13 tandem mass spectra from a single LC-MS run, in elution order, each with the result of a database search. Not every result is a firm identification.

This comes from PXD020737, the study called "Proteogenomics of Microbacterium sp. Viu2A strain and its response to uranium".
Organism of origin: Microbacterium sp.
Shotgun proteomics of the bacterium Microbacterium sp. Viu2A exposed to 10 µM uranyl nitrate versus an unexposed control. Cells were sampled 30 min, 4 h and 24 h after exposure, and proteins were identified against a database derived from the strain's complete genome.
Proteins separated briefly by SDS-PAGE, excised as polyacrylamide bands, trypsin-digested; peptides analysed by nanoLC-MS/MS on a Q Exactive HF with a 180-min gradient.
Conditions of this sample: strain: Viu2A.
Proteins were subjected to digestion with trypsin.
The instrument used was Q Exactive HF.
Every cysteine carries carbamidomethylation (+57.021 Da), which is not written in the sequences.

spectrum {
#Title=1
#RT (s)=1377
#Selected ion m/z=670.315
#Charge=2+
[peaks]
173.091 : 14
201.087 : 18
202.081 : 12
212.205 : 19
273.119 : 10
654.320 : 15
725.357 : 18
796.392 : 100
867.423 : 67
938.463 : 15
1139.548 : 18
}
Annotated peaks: 654.320 is y5, 725.357 is y6 +A, 796.392 is y7 +A, 867.423 is y8 +A, 938.463 is y9 +A, 1139.548 is y11 +SN, 201.087 is b2 +AE, 173.091 is a2, 202.081 is SN internal, 273.119 is SNA internal
Leading candidate: AESNAAAATSQYR
Reliability: confident, 99%
Alternatives: none

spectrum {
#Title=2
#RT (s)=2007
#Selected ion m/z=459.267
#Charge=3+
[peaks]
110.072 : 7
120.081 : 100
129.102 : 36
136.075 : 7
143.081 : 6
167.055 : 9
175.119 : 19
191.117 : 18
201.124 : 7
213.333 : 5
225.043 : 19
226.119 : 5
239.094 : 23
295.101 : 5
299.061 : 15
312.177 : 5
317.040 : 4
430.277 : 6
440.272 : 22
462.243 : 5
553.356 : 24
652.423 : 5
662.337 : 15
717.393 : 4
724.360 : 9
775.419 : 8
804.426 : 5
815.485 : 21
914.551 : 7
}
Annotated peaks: 440.272 is y3 +HRK, 553.356 is y4 +I, 652.423 is y5 +V, 815.485 is y6 +Y, 914.551 is y7 +V, 724.360 is b6, 129.102 is y1-H2O, 191.117 is a2, 110.072 is imm(H), 120.081 is imm(F), 136.075 is imm(Y)
Leading candidate: FADKVYVIHRK
Reliability: confident, 99%
Alternatives: none

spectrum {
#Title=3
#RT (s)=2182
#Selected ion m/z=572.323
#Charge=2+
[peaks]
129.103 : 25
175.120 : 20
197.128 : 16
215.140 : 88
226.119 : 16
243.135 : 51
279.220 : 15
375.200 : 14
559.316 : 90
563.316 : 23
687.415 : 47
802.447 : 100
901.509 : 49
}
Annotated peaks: 175.120 is y1 +R, 375.200 is y3 +AE, 559.316 is y5 +AI, 687.415 is y6 +K, 802.447 is y7 +D, 901.509 is y8 +V, 243.135 is b2 +EL, 215.140 is a2, 563.316 is p-H2O^2
Leading candidate: ELVDKAIAER
Reliability: confident, 99%
Alternatives: none

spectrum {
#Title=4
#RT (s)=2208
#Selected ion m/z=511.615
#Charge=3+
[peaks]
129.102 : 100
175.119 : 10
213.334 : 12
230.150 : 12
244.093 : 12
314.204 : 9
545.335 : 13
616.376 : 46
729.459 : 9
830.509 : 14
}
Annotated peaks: 175.119 is y1 +R, 545.335 is y4 +EKL, 616.376 is y5 +A, 729.459 is y6 +L, 830.509 is y7 +T, 230.150 is b2 +TK, 244.093 is NE internal
Leading candidate: TKNETETLAEKLR
Reliability: confident, 98%
Alternatives: none

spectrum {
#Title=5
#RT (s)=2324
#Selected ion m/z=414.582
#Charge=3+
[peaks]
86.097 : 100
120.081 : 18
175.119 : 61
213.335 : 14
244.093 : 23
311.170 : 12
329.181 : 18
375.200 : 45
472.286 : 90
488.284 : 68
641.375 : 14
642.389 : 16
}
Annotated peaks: 175.119 is y1 +R, 375.200 is y3 +AE, 488.284 is y4 +L, 641.375 is b6, 86.097 is imm(L/I)
Leading candidate: ARKVGELLAER
Reliability: probable, 90%
Alternatives: none

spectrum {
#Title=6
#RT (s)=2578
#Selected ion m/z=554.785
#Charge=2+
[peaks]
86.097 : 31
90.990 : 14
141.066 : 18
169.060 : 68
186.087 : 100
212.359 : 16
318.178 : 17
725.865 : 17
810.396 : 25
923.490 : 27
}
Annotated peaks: 318.178 is y3 +NGK, 810.396 is y7, 923.490 is y8 +I, 186.087 is b2 +GQ, 169.060 is b2-NH3, 86.097 is imm(L/I)
Leading candidate: GQIYDTINGK
Reliability: probable, 90%
Alternatives: none

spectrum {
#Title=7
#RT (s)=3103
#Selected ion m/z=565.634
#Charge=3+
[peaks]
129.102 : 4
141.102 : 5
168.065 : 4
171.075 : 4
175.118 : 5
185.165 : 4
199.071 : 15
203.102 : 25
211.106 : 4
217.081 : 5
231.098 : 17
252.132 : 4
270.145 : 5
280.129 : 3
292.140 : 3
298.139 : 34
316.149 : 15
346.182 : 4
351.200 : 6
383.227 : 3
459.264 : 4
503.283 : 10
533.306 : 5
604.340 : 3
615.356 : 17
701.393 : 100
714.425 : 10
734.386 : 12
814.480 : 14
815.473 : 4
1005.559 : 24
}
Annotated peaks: 175.118 is y1 +R, 346.182 is y4 +GGG, 459.264 is y5 +L, 615.356 is y7 +GV, 714.425 is y8 +V, 1005.559 is y11 +PGH, 503.283 is y11^2, 231.098 is b2 +TE, 203.102 is a2, 292.140 is PGH internal
Leading candidate: TETSSLAPGHVGVLGGGR
Reliability: probable, 90%
Alternatives: none

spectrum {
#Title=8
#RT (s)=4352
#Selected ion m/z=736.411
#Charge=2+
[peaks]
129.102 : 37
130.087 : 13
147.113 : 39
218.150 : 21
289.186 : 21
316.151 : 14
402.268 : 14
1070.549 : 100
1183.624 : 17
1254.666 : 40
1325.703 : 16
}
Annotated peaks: 147.113 is y1 +K, 218.150 is y2 +A, 289.186 is y3 +A, 402.268 is y4 +L, 316.151 is b3 +SDI, 1070.549 is b10, 1183.624 is b11 +L, 1254.666 is b12 +A, 1325.703 is b13 +A, 129.102 is y1-H2O, 130.087 is y1-NH3
Leading candidate: SDIIRLDAADLAAK
Reliability: probable, 90%
Alternatives: none

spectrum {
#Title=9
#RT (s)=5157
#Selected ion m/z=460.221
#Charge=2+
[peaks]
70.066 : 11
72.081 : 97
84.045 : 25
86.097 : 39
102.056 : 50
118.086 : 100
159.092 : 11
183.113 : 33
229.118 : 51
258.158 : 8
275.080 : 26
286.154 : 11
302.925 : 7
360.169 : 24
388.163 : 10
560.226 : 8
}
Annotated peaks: 118.086 is y1 +V, 286.154 is b2 +VW, 560.226 is b5 +CGG, 229.118 is y2-H2O, 258.158 is a2, 275.080 is CGG internal, 388.163 is CGGI internal, 72.081 is imm(V), 84.045 is imm(E-H2O), 86.097 is imm(L/I), 102.056 is imm(E), 159.092 is imm(W)
Leading candidate: VWCGGIEV
Reliability: probable, 90%
Alternatives: none

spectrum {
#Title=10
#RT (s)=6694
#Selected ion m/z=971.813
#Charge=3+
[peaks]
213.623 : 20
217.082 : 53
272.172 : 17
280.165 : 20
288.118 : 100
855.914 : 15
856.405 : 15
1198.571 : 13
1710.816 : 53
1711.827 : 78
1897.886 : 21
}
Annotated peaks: 272.172 is y2 +PR, 1710.816 is y15, 855.914 is y15^2, 217.082 is b2 +TD, 288.118 is b3 +A, 1711.827 is y15+i
Leading candidate: TDAAPTVFTLWPNSLTGHEQTTSWPR
Reliability: possible, 60%
Alternatives: another sequence or form (possible, 40%)

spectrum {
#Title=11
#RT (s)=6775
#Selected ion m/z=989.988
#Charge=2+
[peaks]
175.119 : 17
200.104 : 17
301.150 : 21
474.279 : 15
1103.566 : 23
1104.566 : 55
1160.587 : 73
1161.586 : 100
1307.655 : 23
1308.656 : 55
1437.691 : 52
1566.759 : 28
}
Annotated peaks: 175.119 is y1 +R, 474.279 is y3 +LW, 1103.566 is y8, 1160.587 is y9 +G, 1307.655 is y10 +F, 200.104 is b2 +AQ, 301.150 is b3 +T, 1161.586 is y9+i
Leading candidate: AQTLEEFGPEQFQLWR
Reliability: probable, 90%
Alternatives: none

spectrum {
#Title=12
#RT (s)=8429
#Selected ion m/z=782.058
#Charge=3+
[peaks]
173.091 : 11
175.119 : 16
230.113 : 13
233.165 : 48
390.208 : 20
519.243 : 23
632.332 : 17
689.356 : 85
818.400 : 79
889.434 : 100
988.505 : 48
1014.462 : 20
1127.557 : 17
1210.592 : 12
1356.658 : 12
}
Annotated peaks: 175.119 is y1 +R, 390.208 is y3 +SQ, 632.332 is y5 +LE, 689.356 is y6 +G, 818.400 is y7 +E, 889.434 is y8 +A, 988.505 is y9 +V, 1014.462 is b8, 1127.557 is b9 +L, 1356.658 is b11 +TQ, 1210.592 is b10-H2O, 233.165 is a2, 230.113 is TQ internal
Leading candidate: FIDSWHDLLTQVAEGLESQR
Reliability: confident, 99%
Alternatives: none

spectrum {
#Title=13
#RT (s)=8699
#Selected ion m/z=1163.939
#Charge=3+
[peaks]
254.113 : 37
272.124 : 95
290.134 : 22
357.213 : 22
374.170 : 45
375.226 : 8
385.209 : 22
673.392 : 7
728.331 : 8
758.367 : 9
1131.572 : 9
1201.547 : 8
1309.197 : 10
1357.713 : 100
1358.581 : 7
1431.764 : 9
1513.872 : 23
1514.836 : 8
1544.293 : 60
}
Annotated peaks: 673.392 is y7, 1513.872 is y14, 1309.197 is y25^2, 1357.713 is y26^2 +P, 1544.293 is y29^2 +PEF, 290.134 is b3 +TTS, 272.124 is b3-H2O, 385.209 is b4-H2O, 758.367 is b7-H2O, 357.213 is VGTV internal, 374.170 is PEF internal
Leading candidate: TTSLPEFPAGEVSTTETIDLVTERLEAAVGTVR
Reliability: possible, 60%
Alternatives: another sequence or form (possible, 40%)